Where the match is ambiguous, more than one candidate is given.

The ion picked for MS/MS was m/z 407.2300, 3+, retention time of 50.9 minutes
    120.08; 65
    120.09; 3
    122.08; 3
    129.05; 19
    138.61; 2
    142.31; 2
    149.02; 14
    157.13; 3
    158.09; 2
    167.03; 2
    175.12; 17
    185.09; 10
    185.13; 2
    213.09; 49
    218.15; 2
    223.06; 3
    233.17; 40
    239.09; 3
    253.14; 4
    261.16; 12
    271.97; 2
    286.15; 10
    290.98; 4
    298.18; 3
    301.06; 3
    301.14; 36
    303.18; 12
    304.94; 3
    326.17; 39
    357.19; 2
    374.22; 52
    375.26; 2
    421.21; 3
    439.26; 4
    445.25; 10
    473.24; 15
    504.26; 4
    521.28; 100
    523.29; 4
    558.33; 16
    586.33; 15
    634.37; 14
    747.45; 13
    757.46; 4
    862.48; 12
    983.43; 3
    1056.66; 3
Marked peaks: 120.08 F immonium; 158.09 y1-NH3; 175.12 y1; 185.09 int PD-CO; 213.09 int PD; 233.17 a2; 261.16 b2; 286.15 y2-NH3; 303.18 y2; 326.17 int IPD; 357.19 y3-NH3; 374.22 y3; 439.26 int IPDL; 445.25 a4; 473.24 b4; 504.26 y4-NH3; 521.28 y4; 558.33 a5; 586.33 b5; 634.37 y5; 747.45 y6; 862.48 y7
Call: FIPDLLFAQR
Estimated probability: 0.90
Modifications: none; Cleavages seen: 8 of 9; From protein: Paired amphipathic helix protein Sin3a (SIN3A, Q96ST3)

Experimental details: The sample was taken from Homo sapiens. The spectra were recorded with HCD fragmentation.